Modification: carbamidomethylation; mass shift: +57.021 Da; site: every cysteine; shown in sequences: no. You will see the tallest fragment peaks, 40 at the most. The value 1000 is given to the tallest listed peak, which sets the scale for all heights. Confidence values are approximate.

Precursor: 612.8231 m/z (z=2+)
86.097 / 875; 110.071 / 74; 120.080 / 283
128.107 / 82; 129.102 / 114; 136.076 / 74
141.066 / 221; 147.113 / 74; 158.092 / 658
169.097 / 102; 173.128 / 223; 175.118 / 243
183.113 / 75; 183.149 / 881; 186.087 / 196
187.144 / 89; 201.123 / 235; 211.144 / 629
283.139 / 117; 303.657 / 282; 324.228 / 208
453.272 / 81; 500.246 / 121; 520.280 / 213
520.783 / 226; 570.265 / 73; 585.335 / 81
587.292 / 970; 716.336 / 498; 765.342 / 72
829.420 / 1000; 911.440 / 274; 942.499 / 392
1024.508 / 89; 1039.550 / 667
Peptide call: NAPLLEPWER
Posterior probability: 99%
Competing matches: none
Mods: none; Chemical formula: C56H85N15O16; Mass error: +1.4 ppm; Cleavages seen: 6 of 9; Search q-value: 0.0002; Observed mass: 1223.632 Da; Residues the ladder does not order: N1-A2, P7-E9
Peak identities: 86.097 = immonium L/I, 158.092 = a2, 169.097 = internal-AP, 175.118 = y1, 183.149 = internal-PL-CO, 186.087 = b2, 211.144 = internal-PL, 283.139 = b3, 324.228 = internal-PLL, 453.272 = internal-PLLE, 520.280 = y8²⁺, 520.783 = y8²⁺ 13C, 570.265 = y4-NH3, 587.292 = y4, 716.336 = y5, 829.420 = y6, 942.499 = y7, 1039.550 = y8

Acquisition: The sample originates from Burkholderia sp. H5.7(2011). Two Burkholderia strains isolated from uranium-contaminated soil were grown in microcosms with or without uranyl nitrate to study how they cope with uranium stress. Cell proteomes from treated and untreated cultures at day 1, the time of maximum uranium depletion, were compared by label-free shotgun proteomics alongside genome sequencing. Experimental condition: strain: SRS-46; genome: SAMN08567954; material: cells; treatment: untreated (no uranium); dose: 0 µM uranium; time: 1 day; medium: 4 M medium with 0.04% yeast extract. The proteins were cleaved with trypsin. Source instrument: Q Exactive.